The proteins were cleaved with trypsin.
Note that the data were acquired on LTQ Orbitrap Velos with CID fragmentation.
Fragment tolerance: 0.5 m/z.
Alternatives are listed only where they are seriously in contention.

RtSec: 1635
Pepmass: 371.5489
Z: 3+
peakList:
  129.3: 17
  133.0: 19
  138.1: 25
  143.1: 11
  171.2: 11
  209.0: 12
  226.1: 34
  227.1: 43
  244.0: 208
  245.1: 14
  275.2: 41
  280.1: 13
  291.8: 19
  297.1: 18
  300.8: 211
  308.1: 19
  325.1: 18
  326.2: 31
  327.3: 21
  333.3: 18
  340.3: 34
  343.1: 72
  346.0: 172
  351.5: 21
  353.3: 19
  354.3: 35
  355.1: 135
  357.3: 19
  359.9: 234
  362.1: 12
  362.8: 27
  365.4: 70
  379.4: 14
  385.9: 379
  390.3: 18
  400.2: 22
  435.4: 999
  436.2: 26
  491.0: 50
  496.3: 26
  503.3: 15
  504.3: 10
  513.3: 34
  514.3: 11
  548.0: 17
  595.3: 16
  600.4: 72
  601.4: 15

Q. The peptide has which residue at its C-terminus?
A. It is lysine (K).

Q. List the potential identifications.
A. DQVGIPLDKK, near certain

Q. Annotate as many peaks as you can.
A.
| m/z | ion |
|---|---|
| 435.4 | y8 2+ |
| 385.9 | y7 2+ |
| 300.8 | y5 2+ |
| 244.0 | b2 |
| 600.4 | y5 |
| 343.1 | b3 |
| 227.1 | b2-NH3 |
| 275.2 | y2 |
| 513.3 | b5 |
| 226.1 | b2-H2O |
| 326.2 | b3-NH3 |
| 496.3 | b5-NH3 |
| 138.1 | y2 2+ |
| 400.2 | b4 |
| 601.4 | y5 13C |
| 514.3 | b5 13C |